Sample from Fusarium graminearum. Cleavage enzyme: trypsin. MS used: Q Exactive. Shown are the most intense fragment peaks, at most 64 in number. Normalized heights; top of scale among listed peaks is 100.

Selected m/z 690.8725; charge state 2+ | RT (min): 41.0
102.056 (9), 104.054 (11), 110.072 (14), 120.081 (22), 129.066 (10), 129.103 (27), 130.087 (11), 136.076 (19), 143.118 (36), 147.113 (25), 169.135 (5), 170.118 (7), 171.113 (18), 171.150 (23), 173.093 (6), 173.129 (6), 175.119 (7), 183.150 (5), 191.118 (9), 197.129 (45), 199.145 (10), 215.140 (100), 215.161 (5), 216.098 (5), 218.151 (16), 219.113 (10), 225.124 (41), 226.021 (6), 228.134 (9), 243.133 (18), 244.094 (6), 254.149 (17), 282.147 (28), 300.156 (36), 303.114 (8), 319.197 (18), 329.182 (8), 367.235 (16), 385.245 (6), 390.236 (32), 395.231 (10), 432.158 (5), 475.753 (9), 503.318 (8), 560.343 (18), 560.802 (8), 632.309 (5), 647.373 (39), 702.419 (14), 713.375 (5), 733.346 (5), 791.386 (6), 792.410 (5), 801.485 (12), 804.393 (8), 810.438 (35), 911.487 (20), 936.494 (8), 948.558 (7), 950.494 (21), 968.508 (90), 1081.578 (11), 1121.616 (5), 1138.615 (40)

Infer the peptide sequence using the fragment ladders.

Precursor at m/z 690.8725 and 2+, hence neutral mass 1379.730 Da.

The y ions, taken from the C-terminus, build up from water plus a proton (19.018):
y1 147.113: +128.095 = K
y2 218.151: +71.038 = A
y3 319.197: +101.046 = T
y4 390.236: +71.039 = A
y5 503.318: +113.082 = L/I
y6 560.343: +57.025 = G
y7 647.373: +87.030 = S
y8 810.438: +163.065 = Y
y9 911.487: +101.049 = T
y10 968.508: +57.021 = G
y12 1138.615: +170.107 = possibly A + V, or G + L/I (order not shown)
From the last y ion to the whole peptide (MH+): 242.12 = possibly E + L/I, or K + N (order not shown)

b series, N-terminal end first, starting from the mass of a proton (1.007):
b2 243.133: +242.126 = possibly E + L/I, or K + N (order not shown)
b3 300.156: +57.023 = G

Between the cleavages of b 300.156 and y 968.508, by the precursor mass: 113.08 = L/I

So far the sequence reads [242.126 Da]GLGTYSGLATAK, with masses in place of the unread parts. Mass does not tell L from I, so L stands for either.

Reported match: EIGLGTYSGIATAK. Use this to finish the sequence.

EI accounts for the 242.126 gap (calc. 242.127).
The whole peptide comes to 1379.730 Da, against 1379.730 measured.

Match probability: 99%
Fragment ions: 102.056: a1, 129.103: y1-H2O, 130.087: y1-NH3, 136.076: imm. Y, 143.118: internal IG-CO, 147.113: y1, 171.113: internal IG, 173.093: internal AT, 215.140: a2, 218.151: y2, 225.124: b2-H2O, 228.134: internal GLG, 243.133: b2, 282.147: b3-H2O, 300.156: b3, 319.197: y3, 329.182: internal GLGT, 390.236: y4, 395.231: b4-H2O, 475.753: y10-H2O++, 503.318: y5, 560.343: y6, 560.802: y12-H2O++, 647.373: y7, 810.438: y8, 911.487: y9, 950.494: y10-H2O, 968.508: y10, 1138.615: y12
Likely interfering peptide: MGNEFVTVQNLK [z=2] - 303.114: b3, 432.158: b4, 702.419: y6, 801.485: y7, 948.558: y8